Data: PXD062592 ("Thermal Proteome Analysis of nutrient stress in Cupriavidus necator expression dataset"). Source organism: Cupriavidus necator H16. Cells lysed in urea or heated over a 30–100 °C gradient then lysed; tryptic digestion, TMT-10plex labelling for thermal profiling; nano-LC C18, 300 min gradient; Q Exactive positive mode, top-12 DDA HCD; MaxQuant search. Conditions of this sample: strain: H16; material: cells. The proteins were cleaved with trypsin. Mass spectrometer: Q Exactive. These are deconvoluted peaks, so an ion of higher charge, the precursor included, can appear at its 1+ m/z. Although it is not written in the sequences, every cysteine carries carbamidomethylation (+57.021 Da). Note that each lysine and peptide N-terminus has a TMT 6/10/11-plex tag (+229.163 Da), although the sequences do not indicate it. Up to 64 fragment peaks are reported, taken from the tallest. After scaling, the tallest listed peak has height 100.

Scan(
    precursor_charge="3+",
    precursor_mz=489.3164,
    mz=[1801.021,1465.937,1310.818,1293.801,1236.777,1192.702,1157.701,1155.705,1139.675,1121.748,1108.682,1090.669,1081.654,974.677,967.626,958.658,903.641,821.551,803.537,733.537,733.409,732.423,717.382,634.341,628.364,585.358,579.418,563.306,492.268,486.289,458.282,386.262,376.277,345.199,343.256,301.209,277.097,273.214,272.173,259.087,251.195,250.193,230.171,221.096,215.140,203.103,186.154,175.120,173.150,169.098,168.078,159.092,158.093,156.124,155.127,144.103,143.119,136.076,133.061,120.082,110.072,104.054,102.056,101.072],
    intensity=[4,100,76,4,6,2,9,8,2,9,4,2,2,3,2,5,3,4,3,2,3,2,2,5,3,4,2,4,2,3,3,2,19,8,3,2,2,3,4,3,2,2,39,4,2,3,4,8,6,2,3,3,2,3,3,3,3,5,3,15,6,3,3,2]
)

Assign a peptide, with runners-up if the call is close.
DFAAVKK (very high)

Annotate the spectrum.
120.082 imm. F, 230.171 whole tag, 345.199 b1, 376.277 y1, 492.268 b2, 563.306 b3, 634.341 b4, 733.409 b5, 733.537 y2, 903.641 y4, 974.677 y5, 1090.669 b6, 1121.748 y6, 1465.937 parent

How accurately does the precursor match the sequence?
m/z calculated: 489.3164. Resulting error: +0.1 ppm.

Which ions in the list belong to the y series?
y1, y2, y4, y5 and y6.

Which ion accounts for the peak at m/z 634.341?
The signal at m/z 634.341 is annotated b4: the first 4 residues (DFAA), charge 1+.

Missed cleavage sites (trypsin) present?
Count: 1. Location: after K6.